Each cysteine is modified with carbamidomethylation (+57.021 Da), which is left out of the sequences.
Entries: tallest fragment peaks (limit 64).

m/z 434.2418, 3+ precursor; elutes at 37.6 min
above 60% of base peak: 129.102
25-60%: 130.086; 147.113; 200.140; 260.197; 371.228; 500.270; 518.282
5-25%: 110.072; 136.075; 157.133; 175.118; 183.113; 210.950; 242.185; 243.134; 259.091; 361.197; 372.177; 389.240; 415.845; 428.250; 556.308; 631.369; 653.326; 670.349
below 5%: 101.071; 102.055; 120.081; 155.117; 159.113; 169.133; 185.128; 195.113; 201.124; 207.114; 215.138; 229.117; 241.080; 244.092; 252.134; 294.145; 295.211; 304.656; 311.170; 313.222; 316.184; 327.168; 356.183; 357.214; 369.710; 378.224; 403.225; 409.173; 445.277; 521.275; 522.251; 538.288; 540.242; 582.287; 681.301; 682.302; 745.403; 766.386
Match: AKIDQNIEELK
ID confidence: almost certain, 99%
Lower-ranked matches: n/a
Molecular formula: C56H97N15O20
Mass error: +0.1 ppm
Backbone bonds with an ion: 9 of 10
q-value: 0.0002
Precursor neutral mass: 1299.704 Da
Assigned peaks: 101.071: Q immonium; 102.055: E immonium; 129.102: y1-H2O; 130.086: y1-NH3; 147.113: y1; 183.113: b2-NH3; 200.140: b2; 201.124: ID-CO internal; 215.138: IE-CO internal; 229.117: ID internal; 241.080: EE-H2O internal; 242.185: y2-H2O; 243.134: IE internal; 244.092: DQ internal; 259.091: EE internal; 260.197: y2; 295.211: b3-H2O; 313.222: b3; 316.184: y5²⁺; 327.168: b6-NH3²⁺; 357.214: KID internal; 371.228: y3-H2O; 372.177: IEE internal; 389.240: y3; 428.250: b4; 500.270: y4-H2O; 518.282: y4; 556.308: b5; 631.369: y5; 653.326: b6-NH3; 670.349: b6; 745.403: y6

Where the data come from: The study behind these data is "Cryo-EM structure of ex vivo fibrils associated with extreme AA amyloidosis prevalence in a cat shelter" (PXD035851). Biological source: Felis catus. AA amyloid fibrils were extracted post-mortem from the kidney of a domestic short hair cat that died of renal failure in a shelter with high AA amyloidosis prevalence. The fibril extract was analysed by cryo-EM for structure and by LC-MS/MS to identify the fibril protein (serum amyloid A). There is a single proteomics run and no comparison groups. Proteolysis was carried out with trypsin. The fragmentation method was HCD, and the measurements were made on Q Exactive.